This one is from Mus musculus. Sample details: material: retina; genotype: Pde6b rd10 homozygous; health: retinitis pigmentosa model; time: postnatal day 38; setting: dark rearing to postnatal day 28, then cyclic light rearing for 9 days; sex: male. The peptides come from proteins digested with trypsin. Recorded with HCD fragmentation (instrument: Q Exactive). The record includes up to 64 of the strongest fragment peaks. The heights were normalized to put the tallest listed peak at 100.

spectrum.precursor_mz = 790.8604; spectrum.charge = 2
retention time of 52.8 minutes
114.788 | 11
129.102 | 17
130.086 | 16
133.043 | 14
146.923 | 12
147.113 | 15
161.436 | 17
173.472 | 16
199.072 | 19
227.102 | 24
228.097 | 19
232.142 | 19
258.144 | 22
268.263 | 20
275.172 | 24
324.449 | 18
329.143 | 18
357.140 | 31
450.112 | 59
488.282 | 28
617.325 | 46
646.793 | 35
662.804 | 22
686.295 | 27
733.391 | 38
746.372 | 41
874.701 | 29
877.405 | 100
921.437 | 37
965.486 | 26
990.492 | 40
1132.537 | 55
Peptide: SGTEDTLMEENVQK
Posterior probability: 99%
Alternative assignments: nothing close
PTMs: none; Chemical formula: C63H105N17O28S; Monoisotopic mass: 1579.7036 Da; Share of listed intensity explained: 46%; Bonds covered: 7 of 13; Protein's organism: Mus musculus; Precursor neutral mass: 1579.706 Da
Identified fragments:
mz,ion
129.102,y1-H2O
130.086,y1-NH3
147.113,y1
228.097,b3-H2O
258.144,y2-NH3
275.172,y2
357.140,b4-H2O
488.282,y4
617.325,y5
686.295,b7-H2O
746.372,y6
877.405,y7
990.492,y8